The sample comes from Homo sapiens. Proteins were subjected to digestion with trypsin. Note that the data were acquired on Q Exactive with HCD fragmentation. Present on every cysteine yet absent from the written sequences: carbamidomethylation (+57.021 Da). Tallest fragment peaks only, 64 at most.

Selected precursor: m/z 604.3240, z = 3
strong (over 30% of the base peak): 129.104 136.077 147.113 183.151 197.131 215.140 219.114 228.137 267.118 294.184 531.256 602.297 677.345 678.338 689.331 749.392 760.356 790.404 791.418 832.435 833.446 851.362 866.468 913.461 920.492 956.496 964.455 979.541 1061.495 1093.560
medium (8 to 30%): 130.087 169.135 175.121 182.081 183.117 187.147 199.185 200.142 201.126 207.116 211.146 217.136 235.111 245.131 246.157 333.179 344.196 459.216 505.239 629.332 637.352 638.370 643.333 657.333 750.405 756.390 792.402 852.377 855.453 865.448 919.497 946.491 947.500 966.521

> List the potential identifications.
IPDSPFVVPVASPSGDAR
Probability: 0.99
Other contenders: nothing close

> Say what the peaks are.
175.121  y1
183.151  a2
211.146  b2
246.157  y2
505.239  y5
602.297  y6
629.332  a6
657.333  b6
689.331  y7
756.390  b7
760.356  y8
792.402  y16-17^2
855.453  b8
956.496  y10

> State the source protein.
Filamin-A (FLNA, P21333), residues 2316 to 2333.